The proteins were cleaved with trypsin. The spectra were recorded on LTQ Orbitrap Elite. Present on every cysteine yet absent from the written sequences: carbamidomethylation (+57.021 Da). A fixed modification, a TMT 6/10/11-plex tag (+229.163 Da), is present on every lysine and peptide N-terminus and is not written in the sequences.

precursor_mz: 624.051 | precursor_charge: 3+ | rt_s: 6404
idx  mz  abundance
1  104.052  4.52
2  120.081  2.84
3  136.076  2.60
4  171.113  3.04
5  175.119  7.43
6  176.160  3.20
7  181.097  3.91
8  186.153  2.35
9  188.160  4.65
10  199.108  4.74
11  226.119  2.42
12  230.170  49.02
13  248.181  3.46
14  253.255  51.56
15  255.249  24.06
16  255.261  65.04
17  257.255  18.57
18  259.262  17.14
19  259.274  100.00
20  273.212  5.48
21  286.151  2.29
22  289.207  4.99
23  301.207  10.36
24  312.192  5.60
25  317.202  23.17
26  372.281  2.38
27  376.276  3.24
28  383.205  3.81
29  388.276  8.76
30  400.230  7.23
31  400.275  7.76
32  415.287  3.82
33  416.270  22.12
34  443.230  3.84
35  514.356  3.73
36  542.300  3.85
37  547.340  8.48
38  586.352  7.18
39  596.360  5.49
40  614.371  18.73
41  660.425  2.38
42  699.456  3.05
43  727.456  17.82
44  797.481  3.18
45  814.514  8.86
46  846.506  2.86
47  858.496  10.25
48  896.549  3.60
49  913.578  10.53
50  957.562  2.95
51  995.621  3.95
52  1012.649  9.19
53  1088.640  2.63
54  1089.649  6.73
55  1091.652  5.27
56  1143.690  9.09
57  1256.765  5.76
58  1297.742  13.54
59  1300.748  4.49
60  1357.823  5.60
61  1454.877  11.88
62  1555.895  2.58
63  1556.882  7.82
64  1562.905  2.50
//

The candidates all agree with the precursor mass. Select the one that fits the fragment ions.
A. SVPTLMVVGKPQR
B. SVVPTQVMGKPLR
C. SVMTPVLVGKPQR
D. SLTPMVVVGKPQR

Choice A, SVPTLMVVGKPQR. Matched fragment ions of the b and y series: 15 for A, 5 for B, 8 for C and 8 for D.

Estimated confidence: high, 99%
Fragment annotation: y1+ at 175.119 | y3+ at 400.230 | y5+ at 814.514 | y6+ at 913.578 | y7+ at 1012.649 | y8+ at 1143.690 | y9+ at 1256.765 | y10+ at 1357.823 | y11+ at 1454.877 | b1+ at 317.202 | b2+ at 416.270 | b4+ at 614.371 | b5+ at 727.456 | b6+ at 858.496 | b7+ at 957.562 | y2-NH3+ at 286.151 | y3-NH3+ at 383.205 | y5-NH3+ at 797.481 | y6-NH3+ at 896.549 | y7-NH3+ at 995.621 | b4-H2O+ at 596.360 | a1+ at 289.207 | a2+ at 388.276 | a5+ at 699.456 | PTL internal at 312.192 | PTLM internal at 443.230 | VGK internal at 514.356 | PTLMV internal at 542.300 | imm(M) at 104.052 | whole tag at 230.170